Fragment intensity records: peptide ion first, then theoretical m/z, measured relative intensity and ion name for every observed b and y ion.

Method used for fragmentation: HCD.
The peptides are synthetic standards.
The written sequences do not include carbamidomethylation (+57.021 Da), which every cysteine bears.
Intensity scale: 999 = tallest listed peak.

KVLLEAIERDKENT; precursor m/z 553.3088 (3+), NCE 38
m/z 120.066 (821) [y1] m/z 228.171 (749) [b2] m/z 234.108 (618) [y2] m/z 341.255 (407) [b3] m/z 363.151 (79) [y3] m/z 381.691 (76) [y6(2+)]
m/z 446.212 (45) [y7(2+)] m/z 454.339 (259) [b4] m/z 491.246 (157) [y4] m/z 502.754 (119) [y8(2+)] m/z 538.273 (335) [y9(2+)] m/z 583.381 (165) [b5]
m/z 584.340 (122) [b10(2+)] m/z 602.794 (546) [y10(2+)] m/z 606.273 (107) [y5] m/z 648.388 (81) [b11(2+)] m/z 654.419 (195) [b6] m/z 659.336 (696) [y11(2+)]
m/z 712.909 (81) [b12(2+)] m/z 715.878 (586) [y12(2+)] m/z 762.374 (374) [y6] m/z 765.412 (169) [y13(2+)] m/z 891.417 (672) [y7] m/z 1004.501 (611) [y8]
m/z 1075.538 (999) [y9] m/z 1167.673 (81) [b10] m/z 1204.580 (484) [y10]

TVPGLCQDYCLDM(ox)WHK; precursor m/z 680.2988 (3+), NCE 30
m/z 147.113 (245) [y1] m/z 201.123 (602) [b2] m/z 284.172 (374) [y2] m/z 309.147 (53) [y4(2+)] m/z 366.660 (55) [y5(2+)] m/z 423.202 (102) [y6(2+)]
m/z 470.251 (258) [y3] m/z 503.218 (117) [y7(2+)] m/z 584.749 (117) [y8(2+)] m/z 617.286 (341) [y4] m/z 706.292 (44) [y10(2+)] m/z 732.313 (649) [y5]
m/z 786.307 (211) [y11(2+)] m/z 842.849 (40) [y12(2+)] m/z 845.397 (590) [y6] m/z 871.360 (244) [y13(2+)] m/z 919.887 (999) [y14(2+)] m/z 1005.428 (424) [y7]
m/z 1168.491 (149) [y8] m/z 1283.518 (108) [y9]

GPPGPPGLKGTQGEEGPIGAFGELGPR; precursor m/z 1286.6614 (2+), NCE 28
m/z 155.081 (215) [b2] m/z 252.134 (76) [b3] m/z 272.172 (75) [y2] m/z 309.156 (70) [b4] m/z 329.193 (158) [y3] m/z 406.208 (205) [b5]
m/z 442.277 (339) [y4] m/z 560.283 (91) [b7] m/z 628.341 (111) [y6] m/z 673.367 (284) [b8] m/z 775.410 (129) [y7] m/z 801.462 (477) [b9]
m/z 858.483 (82) [b10] m/z 903.468 (302) [y9] m/z 959.531 (92) [b11] m/z 1087.589 (176) [b12] m/z 1132.587 (999) [y23(2+)] m/z 1161.098 (136) [y24(2+)]
m/z 1170.627 (467) [y12] m/z 1209.624 (918) [y25(2+)] m/z 1258.151 (265) [y26(2+)] m/z 1273.654 (169) [b14] m/z 1299.669 (153) [y13] m/z 1402.696 (330) [b15]
m/z 1485.733 (121) [y15] m/z 1669.854 (93) [b18] m/z 1771.861 (252) [y18]

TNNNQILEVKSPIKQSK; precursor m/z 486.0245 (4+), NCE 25
m/z 147.113 (184) [y1] m/z 216.098 (233) [b2] m/z 234.145 (42) [y2] m/z 362.203 (44) [y3] m/z 381.896 (29) [y10(3+)] m/z 394.237 (36) [y7(2+)]
m/z 419.591 (186) [y11(3+)] m/z 444.184 (39) [b4] m/z 457.285 (33) [y12(3+)] m/z 458.285 (115) [y8(2+)] m/z 490.298 (45) [y4] m/z 499.971 (39) [y13(3+)]
m/z 507.819 (258) [y9(2+)] m/z 537.986 (92) [y14(3+)] m/z 572.242 (373) [b5] m/z 572.340 (590) [y10(2+)] m/z 576.000 (392) [y15(3+)] m/z 614.014 (101) [y16(3+)]
m/z 628.882 (999) [y11(2+)] m/z 685.326 (154) [b6] m/z 685.424 (210) [y12(2+)] m/z 700.435 (65) [y6] m/z 726.396 (125) [b13(2+)] m/z 749.454 (87) [y13(2+)]
m/z 787.467 (71) [y7] m/z 798.410 (89) [b7] m/z 806.475 (75) [y14(2+)]

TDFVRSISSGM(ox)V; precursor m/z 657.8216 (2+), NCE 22
m/z 118.086 (51) [y1] m/z 217.082 (219) [b2] m/z 265.122 (269) [y2] m/z 322.143 (403) [y3] m/z 364.150 (236) [b3] m/z 409.175 (373) [y4]
m/z 463.219 (120) [b4] m/z 496.207 (622) [y5] m/z 525.764 (194) [b10(2+)] m/z 549.784 (347) [y10(2+)] m/z 599.282 (999) [b11(2+)] m/z 609.291 (105) [y6]
m/z 619.320 (233) [b5] m/z 696.323 (153) [y7] m/z 706.352 (104) [b6] m/z 819.436 (829) [b7] m/z 852.424 (342) [y8] m/z 906.468 (541) [b8]
m/z 951.493 (154) [y9] m/z 993.500 (399) [b9] m/z 1050.521 (265) [b10] m/z 1098.561 (189) [y10] m/z 1197.557 (119) [b11]

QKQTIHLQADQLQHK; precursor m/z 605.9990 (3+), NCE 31
m/z 147.113 (772) [y1] m/z 284.172 (733) [y2] m/z 412.230 (205) [y3] m/z 540.793 (591) [y9(2+)] m/z 609.323 (902) [y10(2+)] m/z 653.373 (176) [y5]
m/z 716.389 (999) [y12(2+)] m/z 768.400 (163) [y6] m/z 780.418 (593) [y13(2+)] m/z 839.437 (879) [y7] m/z 967.496 (559) [y8]

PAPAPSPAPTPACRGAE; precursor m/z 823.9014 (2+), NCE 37
m/z 169.097 (991) [b2] m/z 266.150 (358) [b3] m/z 337.187 (260) [b4] m/z 431.198 (23) [y8(2+)] m/z 432.220 (29) [y4] m/z 434.240 (23) [b5]
m/z 479.724 (358) [y9(2+)] m/z 515.243 (45) [y10(2+)] m/z 521.272 (75) [b6] m/z 563.769 (371) [y11(2+)] m/z 592.251 (35) [y5] m/z 607.285 (92) [y12(2+)]
m/z 655.812 (240) [y13(2+)] m/z 663.288 (21) [y6] m/z 689.362 (9) [b8] m/z 691.330 (61) [y14(2+)] m/z 739.856 (82) [y15(2+)] m/z 760.341 (457) [y7]
m/z 775.375 (36) [y16(2+)] m/z 861.388 (80) [y8] m/z 958.441 (999) [y9] m/z 1029.478 (169) [y10] m/z 1126.531 (728) [y11] m/z 1213.563 (234) [y12]
m/z 1310.616 (928) [y13] m/z 1381.653 (121) [y14] m/z 1478.706 (98) [y15] m/z 1549.743 (7) [y16]

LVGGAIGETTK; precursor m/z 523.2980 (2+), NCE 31
m/z 147.113 (4) [y1] m/z 213.160 (188) [b2] m/z 248.160 (10) [y2] m/z 270.181 (17) [b3] m/z 324.682 (2) [y6(2+)] m/z 327.203 (3) [b4]
m/z 349.208 (37) [y3] m/z 398.240 (17) [b5] m/z 466.756 (14) [y10(2+)] m/z 478.251 (12) [y4] m/z 535.272 (104) [y5] m/z 648.356 (80) [y6]
m/z 719.393 (29) [y7] m/z 776.415 (59) [y8] m/z 833.436 (999) [y9] m/z 932.505 (97) [y10]

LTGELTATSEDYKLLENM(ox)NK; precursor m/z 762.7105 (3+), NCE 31
m/z 131.081 (45) [y2(2+)] m/z 147.113 (217) [y1] m/z 215.139 (999) [b2] m/z 261.156 (561) [y2] m/z 272.160 (276) [b3] m/z 401.203 (633) [b4]
m/z 408.191 (143) [y3] m/z 503.273 (230) [y8(2+)] m/z 514.287 (70) [b5] m/z 522.234 (328) [y4] m/z 584.805 (94) [y9(2+)] m/z 615.335 (55) [b6]
m/z 642.319 (100) [y10(2+)] m/z 651.277 (326) [y5] m/z 686.372 (58) [b7] m/z 705.343 (70) [b13(2+)] m/z 750.356 (208) [y12(2+)] m/z 764.361 (342) [y6]
m/z 800.880 (401) [y13(2+)] m/z 836.398 (629) [y14(2+)] m/z 874.452 (58) [b9] m/z 877.445 (421) [y7] m/z 886.922 (799) [y15(2+)] m/z 943.464 (419) [y16(2+)]
m/z 1007.986 (71) [y17(2+)] m/z 1036.496 (560) [y18(2+)] m/z 1087.020 (198) [y19(2+)] m/z 1168.603 (151) [y9] m/z 1283.630 (125) [y10] m/z 1412.673 (66) [y11]
m/z 1499.705 (129) [y12] m/z 1600.752 (85) [y13] m/z 1671.789 (68) [y14]

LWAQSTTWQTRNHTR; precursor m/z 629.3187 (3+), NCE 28
m/z 175.119 (20) [y1] m/z 300.171 (188) [b2] m/z 371.208 (29) [b3] m/z 549.781 (15) [y8(2+)] m/z 600.305 (23) [y9(2+)] m/z 650.829 (45) [y10(2+)]
m/z 694.345 (184) [y11(2+)] m/z 758.374 (226) [y12(2+)] m/z 793.893 (999) [y13(2+)] m/z 886.932 (110) [y14(2+)]

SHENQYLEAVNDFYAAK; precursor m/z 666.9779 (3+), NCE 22
m/z 147.113 (46) [y1] m/z 380.156 (285) [b6(2+)] m/z 436.698 (208) [b7(2+)] m/z 464.232 (161) [y8(2+)] m/z 499.751 (133) [y9(2+)] m/z 501.220 (423) [b8(2+)]
m/z 536.738 (648) [b9(2+)] m/z 564.272 (54) [y10(2+)] m/z 586.273 (75) [b10(2+)] m/z 596.242 (259) [b5] m/z 714.346 (184) [y6] m/z 759.306 (503) [b6]
m/z 828.389 (999) [y7] m/z 872.390 (244) [b7] m/z 927.457 (589) [y8] m/z 998.494 (483) [y9] m/z 1001.432 (288) [b8] m/z 1072.469 (420) [b9]
m/z 1127.537 (426) [y10]